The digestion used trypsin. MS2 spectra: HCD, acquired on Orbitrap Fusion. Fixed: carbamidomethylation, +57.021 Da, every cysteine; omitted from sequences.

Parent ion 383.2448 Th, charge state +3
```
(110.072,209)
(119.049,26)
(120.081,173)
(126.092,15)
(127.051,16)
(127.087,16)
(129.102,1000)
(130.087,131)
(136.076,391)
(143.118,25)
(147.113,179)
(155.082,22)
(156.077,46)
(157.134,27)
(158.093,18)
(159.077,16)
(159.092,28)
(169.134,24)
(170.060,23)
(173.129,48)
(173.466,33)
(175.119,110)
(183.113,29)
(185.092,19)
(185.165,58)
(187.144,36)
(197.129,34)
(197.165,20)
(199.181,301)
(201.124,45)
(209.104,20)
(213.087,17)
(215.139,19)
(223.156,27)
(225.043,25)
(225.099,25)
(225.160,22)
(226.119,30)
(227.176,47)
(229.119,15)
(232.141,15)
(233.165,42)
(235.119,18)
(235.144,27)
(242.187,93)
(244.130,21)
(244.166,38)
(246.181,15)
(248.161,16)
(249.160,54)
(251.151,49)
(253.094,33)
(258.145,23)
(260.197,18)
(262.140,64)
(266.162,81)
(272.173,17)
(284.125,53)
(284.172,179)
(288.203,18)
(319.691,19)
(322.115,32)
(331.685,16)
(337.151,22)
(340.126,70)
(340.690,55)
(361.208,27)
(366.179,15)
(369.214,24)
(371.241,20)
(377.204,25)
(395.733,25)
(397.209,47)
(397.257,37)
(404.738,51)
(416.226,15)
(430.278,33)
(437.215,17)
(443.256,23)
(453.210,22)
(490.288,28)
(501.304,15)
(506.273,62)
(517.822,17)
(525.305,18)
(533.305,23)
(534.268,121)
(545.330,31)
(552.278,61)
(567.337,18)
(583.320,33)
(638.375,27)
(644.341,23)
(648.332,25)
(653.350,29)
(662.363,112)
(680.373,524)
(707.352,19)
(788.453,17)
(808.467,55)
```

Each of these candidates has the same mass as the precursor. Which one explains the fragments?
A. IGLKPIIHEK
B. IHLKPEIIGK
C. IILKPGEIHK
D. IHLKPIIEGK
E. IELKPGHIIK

Candidate C. Ion matches (b and y): 3 for A, 4 for B, 10 for C, 4 for D and 7 for E.

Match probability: 0.99
Annotated peaks: 147.113 = y1+, 284.172 = y2+, 397.257 = y3+, 583.320 = y5+, 680.373 = y6+, 340.690 = y6++, 808.467 = y7+, 404.738 = y7++, 517.822 = y9++, 227.176 = b2+, 129.102 = y1-H2O+, 130.087 = y1-NH3+, 266.162 = y2-H2O+, 662.363 = y6-H2O+, 331.685 = y6-H2O++, 395.733 = y7-H2O++, 199.181 = a2+, 284.125 = int. PGE, 397.209 = int. PGEI, 437.215 = int. GEIH, 534.268 = int. PGEIH, 110.072 = imm. H